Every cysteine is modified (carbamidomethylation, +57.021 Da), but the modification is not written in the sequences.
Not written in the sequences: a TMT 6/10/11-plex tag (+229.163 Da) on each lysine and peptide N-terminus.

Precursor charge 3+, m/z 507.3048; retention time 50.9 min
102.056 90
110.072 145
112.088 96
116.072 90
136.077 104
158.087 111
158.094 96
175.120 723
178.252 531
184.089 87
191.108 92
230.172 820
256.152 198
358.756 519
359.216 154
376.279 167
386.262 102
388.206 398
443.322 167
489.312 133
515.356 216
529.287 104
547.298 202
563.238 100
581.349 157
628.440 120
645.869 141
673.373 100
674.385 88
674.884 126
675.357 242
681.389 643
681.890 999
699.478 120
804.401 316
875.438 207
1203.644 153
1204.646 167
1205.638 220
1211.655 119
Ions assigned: 175.120 y1 +R | 358.756 y4(2+) +AIK | 581.349 y8(2+) | 359.216 b1 +E | 547.298 b3 +ST | 675.357 b4 +Q | 804.401 b5 +E | 875.438 b6 +A | 158.094 y1-NH3 | 515.356 y2-NH3 | 628.440 y3-NH3 | 699.478 y4-NH3 | 529.287 b3-H2O | 102.056 imm E | 112.088 imm R-NH3 | 230.172 tag ion
Best match: ESTQEAIKR, 99%
Molecular formula: C59[13C]8H116N16[15N]2O21 | Mass error: +10.1 ppm | Matched intensity: 45% | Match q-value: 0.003 | Source protein: Copper-exporting P-type ATPase (Dhaf_3727, B8FRI3) | Position in protein: 793-801 | Measured neutral mass: 1518.893 Da

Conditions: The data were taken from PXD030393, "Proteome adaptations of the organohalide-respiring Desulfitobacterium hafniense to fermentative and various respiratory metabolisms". The sample was taken from Desulfitobacterium hafniense DCB-2. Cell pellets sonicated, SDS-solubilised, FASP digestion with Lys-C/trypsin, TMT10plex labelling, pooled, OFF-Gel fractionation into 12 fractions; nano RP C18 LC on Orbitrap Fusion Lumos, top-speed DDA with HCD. Sample conditions: strain: DCB-2; material: cells; extract: OFF-Gel peptide fraction; fraction: 06. The peptides result from digestion with trypsin. Precursors were fragmented using HCD; instrument: Orbitrap Fusion Lumos.